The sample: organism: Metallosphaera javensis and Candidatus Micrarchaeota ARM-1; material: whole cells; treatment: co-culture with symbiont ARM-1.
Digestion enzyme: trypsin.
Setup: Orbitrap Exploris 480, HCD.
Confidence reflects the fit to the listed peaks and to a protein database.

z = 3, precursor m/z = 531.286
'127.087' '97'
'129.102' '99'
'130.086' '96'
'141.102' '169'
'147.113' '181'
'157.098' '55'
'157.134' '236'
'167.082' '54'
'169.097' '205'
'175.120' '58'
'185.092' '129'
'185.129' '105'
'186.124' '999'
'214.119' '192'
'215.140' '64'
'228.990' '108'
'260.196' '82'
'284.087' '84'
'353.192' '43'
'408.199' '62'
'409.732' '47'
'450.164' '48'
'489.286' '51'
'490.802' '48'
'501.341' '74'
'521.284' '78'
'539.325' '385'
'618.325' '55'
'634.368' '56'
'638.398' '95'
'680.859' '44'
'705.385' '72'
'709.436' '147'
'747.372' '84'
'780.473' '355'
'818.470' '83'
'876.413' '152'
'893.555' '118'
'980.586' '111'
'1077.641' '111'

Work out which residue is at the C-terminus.
Lysine (K)

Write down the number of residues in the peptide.
A total of 15 residues.

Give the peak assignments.
129.102 → y1-H2O
130.086 → y1-NH3
147.113 → y1
157.098 → int. PS-CO
157.134 → int. IA-CO
167.082 → int. PS-H2O
185.092 → int. PS
185.129 → int. IA
186.124 → a2
214.119 → b2
260.196 → y2
408.199 → int. AAHQ
490.802 → y9^2
501.341 → y4
539.325 → y10^2
638.398 → y5
680.859 → y13-H2O^2
709.436 → y6
780.473 → y7
893.555 → y8
980.586 → y9
1077.641 → y10

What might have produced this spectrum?
NVEGDPSIAAHQIIK
Match probability: 99%
Could also be: none in contention

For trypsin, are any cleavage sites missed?
No missed sites.